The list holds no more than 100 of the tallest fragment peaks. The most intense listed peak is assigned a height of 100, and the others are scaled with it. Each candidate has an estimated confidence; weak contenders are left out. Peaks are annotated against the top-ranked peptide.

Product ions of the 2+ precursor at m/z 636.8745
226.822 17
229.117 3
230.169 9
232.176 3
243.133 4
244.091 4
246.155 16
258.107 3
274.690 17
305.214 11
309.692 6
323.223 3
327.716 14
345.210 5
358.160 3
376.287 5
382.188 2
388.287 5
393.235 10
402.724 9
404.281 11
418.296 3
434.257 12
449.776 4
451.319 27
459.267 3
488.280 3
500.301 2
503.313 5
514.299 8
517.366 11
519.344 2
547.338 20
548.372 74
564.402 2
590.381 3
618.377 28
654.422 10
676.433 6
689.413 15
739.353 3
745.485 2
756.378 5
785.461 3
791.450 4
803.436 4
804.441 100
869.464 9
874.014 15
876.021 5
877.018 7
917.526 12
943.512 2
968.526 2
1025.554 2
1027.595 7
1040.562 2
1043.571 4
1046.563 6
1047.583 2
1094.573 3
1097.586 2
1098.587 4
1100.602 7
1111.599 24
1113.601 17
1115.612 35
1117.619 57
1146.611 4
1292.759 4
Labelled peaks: [(246.16, "y2 +AR"), (488.28, "y4 +LE"), (756.38, "y6 +HM"), (869.46, "y7 +L"), (404.28, "b1 +[TMTpro]-V"), (517.37, "b2 +L"), (654.42, "b3 +H"), (785.46, "b4 +M"), (393.24, "b4^2"), (449.78, "b5^2 +L"), (1027.60, "b6 +E"), (514.30, "b6^2"), (739.35, "y6-NH3"), (376.29, "a1"), (305.21, "tag ion")]
Candidates, best first:
1. [TMTpro]-VLHMLEAR, probability 90%
PTMs: a TMTpro tag on the N-terminus; Matched intensity: 16%; Bond coverage: 6 of 7; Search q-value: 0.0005

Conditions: The proteins were cleaved with trypsin. Acquisition was done on Orbitrap Fusion Lumos.